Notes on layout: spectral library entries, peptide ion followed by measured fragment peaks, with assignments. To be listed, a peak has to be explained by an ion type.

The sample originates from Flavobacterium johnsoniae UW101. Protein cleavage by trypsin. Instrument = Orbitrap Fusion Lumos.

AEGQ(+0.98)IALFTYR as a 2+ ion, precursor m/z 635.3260
120.080	14	imm F
136.075	42	imm Y
173.091	44	a2
175.118	16	y1
185.127	7	int IA
187.070	12	int EG
201.086	40	b2
258.107	20	b3
261.158	4	int LF
298.101	4	int EGQ(+0.98)-H2O
300.154	7	int GQ(+0.98)I
316.112	5	int EGQ(+0.98)
321.155	5	y2-NH3
332.194	5	int ALF
338.181	5	y2
359.155	7	a4
369.139	5	b4-H2O
371.190	6	int GQ(+0.98)IA
387.149	9	b4
439.227	14	y3
586.295	32	y4
699.378	44	y5
770.414	100	y6
883.497	56	y7
1012.540	7	y8
1069.561	58	y9
Match probability: 0.99